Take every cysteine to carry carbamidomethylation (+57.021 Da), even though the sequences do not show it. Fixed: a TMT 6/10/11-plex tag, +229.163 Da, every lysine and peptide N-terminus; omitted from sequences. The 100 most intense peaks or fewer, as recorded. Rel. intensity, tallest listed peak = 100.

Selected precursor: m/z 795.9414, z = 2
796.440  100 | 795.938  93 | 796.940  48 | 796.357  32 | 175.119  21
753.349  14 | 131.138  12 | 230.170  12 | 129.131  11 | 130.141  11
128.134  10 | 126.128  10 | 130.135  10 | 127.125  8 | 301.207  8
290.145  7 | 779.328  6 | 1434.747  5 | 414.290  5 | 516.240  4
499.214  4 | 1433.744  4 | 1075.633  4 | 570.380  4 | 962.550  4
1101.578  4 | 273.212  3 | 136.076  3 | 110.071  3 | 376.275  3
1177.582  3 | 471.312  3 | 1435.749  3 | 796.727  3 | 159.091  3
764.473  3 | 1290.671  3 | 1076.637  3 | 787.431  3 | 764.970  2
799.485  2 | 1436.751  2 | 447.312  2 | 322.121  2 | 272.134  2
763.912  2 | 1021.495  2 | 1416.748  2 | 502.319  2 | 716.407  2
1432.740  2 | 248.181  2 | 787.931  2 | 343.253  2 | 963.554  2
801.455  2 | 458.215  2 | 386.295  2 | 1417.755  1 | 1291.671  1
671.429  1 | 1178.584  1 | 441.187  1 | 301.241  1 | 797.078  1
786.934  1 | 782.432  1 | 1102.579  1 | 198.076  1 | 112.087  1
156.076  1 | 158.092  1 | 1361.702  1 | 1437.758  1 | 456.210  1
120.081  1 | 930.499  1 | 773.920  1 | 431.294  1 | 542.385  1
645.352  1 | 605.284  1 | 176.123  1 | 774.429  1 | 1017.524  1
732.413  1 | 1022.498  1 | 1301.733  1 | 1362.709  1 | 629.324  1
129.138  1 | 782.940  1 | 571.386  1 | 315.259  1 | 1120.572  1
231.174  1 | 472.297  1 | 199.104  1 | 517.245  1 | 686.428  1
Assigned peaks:
112.087 → immonium R-NH3
126.128 → reporter ion
127.125 → reporter ion
128.134 → reporter ion
129.131 → reporter ion
129.138 → reporter ion
130.135 → reporter ion
130.141 → reporter ion
131.138 → reporter ion
136.076 → immonium Y
158.092 → y1-NH3
175.119 → y1
176.123 → y1 13C
230.170 → cleaved tag
231.174 → cleaved tag 13C
272.134 → y2-H2O
273.212 → a1
290.145 → y2
301.207 → b1
386.295 → a2
414.290 → b2
471.312 → b3
499.214 → y4-NH3
516.240 → y4
517.245 → y4 13C
542.385 → a4
570.380 → b4
571.386 → b4 13C
629.324 → y5
671.429 → b5
786.934 → p-H2O^2
787.431 → p-NH3^2
787.931 → p-NH3^2 13C
795.938 → p^2
796.440 → p^2 13C
796.940 → p^2 13C2
799.485 → b6
962.550 → b7
963.554 → b7 13C
1021.495 → y8
1022.498 → y8 13C
1075.633 → b8
1076.637 → b8 13C
1120.572 → y9
1177.582 → y10
1178.584 → y10 13C
1290.671 → y11
1291.671 → y11 13C
1301.733 → b10
1416.748 → b11
1417.755 → b11 13C
Leading candidate: ALGVTQYLPEDR
Assignment confidence: very strong, 99%
PTMs: only the fixed ones | Calculated monoisotopic mass: 1589.8616 Da | Matched intensity: 76% | Cleavages seen: 10 of 11 | Residues whose order the peaks leave open: P9-E10

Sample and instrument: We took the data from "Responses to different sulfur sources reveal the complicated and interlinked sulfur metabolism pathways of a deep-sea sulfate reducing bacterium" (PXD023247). This sample is of Oceanidesulfovibrio marinus origin. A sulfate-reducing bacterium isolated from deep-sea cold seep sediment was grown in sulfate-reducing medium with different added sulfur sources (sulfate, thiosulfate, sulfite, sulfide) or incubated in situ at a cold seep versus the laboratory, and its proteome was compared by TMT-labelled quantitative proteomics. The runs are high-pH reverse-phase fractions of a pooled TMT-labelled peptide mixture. Peptides were produced with trypsin as the protease. For these measurements the instrument was Q Exactive Plus and fragmentation was done by HCD.